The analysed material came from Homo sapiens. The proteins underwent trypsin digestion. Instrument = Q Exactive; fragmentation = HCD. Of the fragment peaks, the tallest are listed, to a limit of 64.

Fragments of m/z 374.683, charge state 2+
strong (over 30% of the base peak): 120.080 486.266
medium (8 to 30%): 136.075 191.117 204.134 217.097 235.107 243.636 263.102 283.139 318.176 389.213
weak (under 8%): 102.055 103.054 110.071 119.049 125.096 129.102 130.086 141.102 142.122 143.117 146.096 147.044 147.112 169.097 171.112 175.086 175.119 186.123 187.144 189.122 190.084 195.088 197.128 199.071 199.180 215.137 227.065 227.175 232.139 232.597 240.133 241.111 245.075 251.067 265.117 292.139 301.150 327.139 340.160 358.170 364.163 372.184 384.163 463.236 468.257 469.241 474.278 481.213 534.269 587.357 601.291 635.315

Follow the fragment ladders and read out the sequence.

With m/z 374.683 and charge 2+, the precursor has a neutral mass of 747.351 Da.

y-ion ladder, read starting at the C-terminus, from H2O plus a proton (19.018):
y1 147.112: +128.094 = K
y2 204.134: +57.022 = G
y3 318.176: +114.042 = N
y4 389.213: +71.037 = A
y5 486.266: +97.053 = P
y6 601.291: +115.025 = D
MH+ minus the last y ion: 147.07 = F

Peptide match FDPANGK; calc. mass 747.355 Da.

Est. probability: 0.99
Annotated peaks: 120.080 [imm. F]; 129.102 [y1-H2O]; 130.086 [y1-NH3]; 141.102 [int(PA-CO)]; 147.112 [y1]; 169.097 [int(PA)]; 186.123 [y2-H2O]; 204.134 [y2]; 235.107 [a2]; 243.636 [y5++]; 263.102 [b2]; 283.139 [int(PAN)]; 301.150 [y6++]; 318.176 [y3]; 340.160 [int(PANG)]; 372.184 [y4-NH3]; 389.213 [y4]; 469.241 [y5-NH3]; 486.266 [y5]; 601.291 [y6]